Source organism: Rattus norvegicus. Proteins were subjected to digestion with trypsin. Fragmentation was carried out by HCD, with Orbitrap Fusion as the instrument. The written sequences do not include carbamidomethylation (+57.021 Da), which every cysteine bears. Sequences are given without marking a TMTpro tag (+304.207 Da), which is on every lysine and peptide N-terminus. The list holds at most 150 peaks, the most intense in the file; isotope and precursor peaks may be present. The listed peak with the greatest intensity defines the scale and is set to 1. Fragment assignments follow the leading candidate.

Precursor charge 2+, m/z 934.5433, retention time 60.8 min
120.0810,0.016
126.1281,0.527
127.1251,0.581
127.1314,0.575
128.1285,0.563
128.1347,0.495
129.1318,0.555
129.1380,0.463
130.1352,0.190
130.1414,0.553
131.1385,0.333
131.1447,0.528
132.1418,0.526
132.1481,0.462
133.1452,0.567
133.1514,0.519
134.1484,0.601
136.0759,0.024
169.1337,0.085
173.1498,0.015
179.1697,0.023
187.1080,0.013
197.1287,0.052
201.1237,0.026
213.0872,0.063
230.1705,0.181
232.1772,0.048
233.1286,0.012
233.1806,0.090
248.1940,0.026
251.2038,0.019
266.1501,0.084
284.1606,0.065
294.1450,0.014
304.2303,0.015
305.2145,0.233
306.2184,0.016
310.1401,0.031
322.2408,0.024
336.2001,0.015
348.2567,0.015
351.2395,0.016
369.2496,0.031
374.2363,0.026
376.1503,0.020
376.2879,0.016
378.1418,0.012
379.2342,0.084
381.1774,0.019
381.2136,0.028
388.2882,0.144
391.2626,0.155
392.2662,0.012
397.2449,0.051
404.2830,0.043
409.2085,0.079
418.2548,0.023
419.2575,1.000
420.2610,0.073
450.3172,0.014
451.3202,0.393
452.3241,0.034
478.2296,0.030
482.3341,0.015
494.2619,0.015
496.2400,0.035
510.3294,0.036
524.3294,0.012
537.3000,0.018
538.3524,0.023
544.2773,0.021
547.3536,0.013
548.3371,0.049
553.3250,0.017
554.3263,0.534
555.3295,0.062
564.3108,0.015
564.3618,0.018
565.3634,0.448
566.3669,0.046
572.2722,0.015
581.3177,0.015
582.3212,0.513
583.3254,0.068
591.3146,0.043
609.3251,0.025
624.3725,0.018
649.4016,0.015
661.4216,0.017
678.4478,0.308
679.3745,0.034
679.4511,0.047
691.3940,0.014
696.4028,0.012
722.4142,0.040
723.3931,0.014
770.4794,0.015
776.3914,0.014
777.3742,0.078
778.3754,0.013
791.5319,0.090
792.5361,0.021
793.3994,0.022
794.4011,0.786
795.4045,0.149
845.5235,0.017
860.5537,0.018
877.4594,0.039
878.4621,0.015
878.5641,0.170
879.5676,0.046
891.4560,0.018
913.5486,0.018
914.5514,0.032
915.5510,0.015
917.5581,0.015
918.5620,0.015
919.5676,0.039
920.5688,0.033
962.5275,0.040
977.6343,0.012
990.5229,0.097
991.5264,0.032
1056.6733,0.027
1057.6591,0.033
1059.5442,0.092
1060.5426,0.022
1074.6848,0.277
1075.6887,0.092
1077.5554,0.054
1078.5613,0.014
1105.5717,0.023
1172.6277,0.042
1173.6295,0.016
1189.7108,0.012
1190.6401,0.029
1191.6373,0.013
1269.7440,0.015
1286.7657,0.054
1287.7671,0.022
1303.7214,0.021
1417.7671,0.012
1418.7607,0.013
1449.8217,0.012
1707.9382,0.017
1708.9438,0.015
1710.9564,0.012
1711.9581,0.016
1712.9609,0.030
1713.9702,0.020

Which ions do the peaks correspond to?
126.1281 [reporter ion]; 127.1251 [reporter ion]; 127.1314 [reporter ion]; 128.1285 [reporter ion]; 128.1347 [reporter ion]; 129.1318 [reporter ion]; 129.1380 [reporter ion]; 130.1352 [reporter ion]; 130.1414 [reporter ion]; 131.1385 [reporter ion]; 131.1447 [reporter ion]; 132.1418 [reporter ion]; 132.1481 [reporter ion]; 133.1452 [reporter ion]; 133.1514 [reporter ion]; 134.1484 [reporter ion]; 136.0759 [immonium Y]; 169.1337 [int. PV-28]; 187.1080 [int. VS]; 197.1287 [int. PV]; 201.1237 [int. SI]; 213.0872 [int. PD]; 266.1501 [int. PVS-18]; 284.1606 [int. PVS]; 305.2145 [intact tag]; 306.2184 [intact tag iso1]; 310.1401 [int. PDP]; 376.1503 [int. YPD]; 391.2626 [a1]; 392.2662 [a1 iso1]; 397.2449 [int. PVSI]; 409.2085 [int. PDPV]; 419.2575 [b1]; 420.2610 [b1 iso1]; 451.3202 [y1]; 452.3241 [y1 iso1]; 496.2400 [int. PDPVS]; 510.3294 [int. PVSII]; 547.3536 [y2-18]; 548.3371 [y2-17]; 554.3263 [a2]; 555.3295 [a2 iso1]; 564.3108 [b2-18]; 565.3634 [y2]; 566.3669 [y2 iso1]; 582.3212 [b2]; 583.3254 [b2 iso1]; 609.3251 [int. PDPVSI]; 624.3725 [int. PVSIIN]; 661.4216 [y3-17]; 678.4478 [y3]; 679.3745 [b3]; 679.4511 [y3 iso1]; 776.3914 [b4-18]; 777.3742 [b4-17]; 778.3754 [b4-17 iso1]; 791.5319 [y4]; 792.5361 [y4 iso1]; 794.4011 [b4]; 795.4045 [b4 iso1]; 860.5537 [y5-18]; 878.5641 [y5]; 879.5676 [y5 iso1]; 891.4560 [b5]; 962.5275 [a6]; 977.6343 [y6]; 990.5229 [b6]; 991.5264 [b6 iso1]; 1056.6733 [y7-18]; 1057.6591 [y7-17]; 1059.5442 [b7-18]; 1060.5426 [b7-18 iso1]; 1074.6848 [y7]; 1075.6887 [y7 iso1]; 1077.5554 [b7]; 1078.5613 [b7 iso1]; 1172.6277 [b8-18]; 1173.6295 [b8-18 iso1]; 1189.7108 [y8]; 1190.6401 [b8]; 1191.6373 [b8 iso1]; 1269.7440 [y9-17]; 1286.7657 [y9]; 1287.7671 [y9 iso1]; 1303.7214 [b9]; 1417.7671 [b10]; 1418.7607 [b10 iso1]; 1449.8217 [y10]

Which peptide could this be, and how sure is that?
NYPDPVSIINK [confident, 99%]

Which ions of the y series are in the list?
y1, y2, y3, y4, y5, y6, y7, y8, y9 and y10.